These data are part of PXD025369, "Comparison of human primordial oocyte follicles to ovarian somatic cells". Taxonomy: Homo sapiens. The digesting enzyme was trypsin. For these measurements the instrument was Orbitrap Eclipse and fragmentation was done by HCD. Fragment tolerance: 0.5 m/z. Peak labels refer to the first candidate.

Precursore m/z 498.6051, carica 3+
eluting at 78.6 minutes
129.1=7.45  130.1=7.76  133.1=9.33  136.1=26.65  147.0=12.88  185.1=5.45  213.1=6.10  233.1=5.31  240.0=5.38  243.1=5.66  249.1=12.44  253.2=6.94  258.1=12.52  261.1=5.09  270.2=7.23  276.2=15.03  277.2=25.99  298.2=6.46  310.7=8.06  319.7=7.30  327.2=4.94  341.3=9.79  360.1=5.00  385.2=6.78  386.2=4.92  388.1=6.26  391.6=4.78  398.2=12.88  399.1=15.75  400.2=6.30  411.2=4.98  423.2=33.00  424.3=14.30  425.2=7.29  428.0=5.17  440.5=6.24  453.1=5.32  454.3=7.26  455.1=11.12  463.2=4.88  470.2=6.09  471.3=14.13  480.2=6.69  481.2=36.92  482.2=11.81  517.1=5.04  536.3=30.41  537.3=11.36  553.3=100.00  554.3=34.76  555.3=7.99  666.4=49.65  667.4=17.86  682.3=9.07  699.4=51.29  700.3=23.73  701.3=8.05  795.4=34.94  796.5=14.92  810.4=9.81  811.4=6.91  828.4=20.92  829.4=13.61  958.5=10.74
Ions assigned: y1 (147.0), y2 (276.2), y3 (423.2), y4 (536.3), y5 (699.4), y6 (828.4), b2 (270.2), b3 (341.3), b5 (553.3), b5(2+) (277.2), b6 (666.4), b7 (795.4), b7(2+) (398.2), b8 (958.5), y1-18 (129.1), y1-17 (130.1), y2-18 (258.1), y6-18 (810.4), b2-17 (253.2), immonium Y (136.1), y4 iso1 (537.3), b5 iso1 (554.3), b6 iso1 (667.4), y5 iso1 (700.3), b7 iso1 (796.5), y6 iso1 (829.4)
Peptide candidates:
  LRAPDLEYLFEK: 99%
Calculated monoisotopic mass: 1492.7926 Da | Matched intensity: 66% | Backbone bonds with an ion: 9 of 11 | Protein match: Succinate dehydrogenase assembly factor 2, mitochondrial (SDHAF2, Q9NX18) | Taxon: Homo sapiens | Observed mass: 1492.793 Da